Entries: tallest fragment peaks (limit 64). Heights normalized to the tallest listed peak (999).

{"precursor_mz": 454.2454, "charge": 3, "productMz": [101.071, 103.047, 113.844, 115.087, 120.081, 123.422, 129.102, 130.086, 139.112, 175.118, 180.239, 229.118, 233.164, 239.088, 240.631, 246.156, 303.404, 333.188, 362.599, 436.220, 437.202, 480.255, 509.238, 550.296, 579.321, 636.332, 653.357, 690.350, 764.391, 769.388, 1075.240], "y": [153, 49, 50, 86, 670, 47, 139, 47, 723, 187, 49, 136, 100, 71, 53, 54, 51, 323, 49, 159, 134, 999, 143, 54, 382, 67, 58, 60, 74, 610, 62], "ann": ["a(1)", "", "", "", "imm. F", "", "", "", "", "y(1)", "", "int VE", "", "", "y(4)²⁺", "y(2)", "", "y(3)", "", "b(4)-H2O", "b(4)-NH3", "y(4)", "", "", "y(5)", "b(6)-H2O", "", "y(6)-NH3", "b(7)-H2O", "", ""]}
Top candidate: QPVELSQVFSAR (prob. 0.90)
Modifications: none | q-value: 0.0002 | Protein: Aminopeptidase (SAMN05444388_101787, A0A1M6Q3V5) | Location: 85-96 | Protein's organism: Flavobacterium johnsoniae | Neutral mass: 1359.714 Da

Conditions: The sample derives from Flavobacterium johnsoniae. The digestion used trypsin. Mass spectrometer: Q Exactive Plus. Peaks come from MaxQuant's processed lists, in which most multiply charged fragments are given as 1+.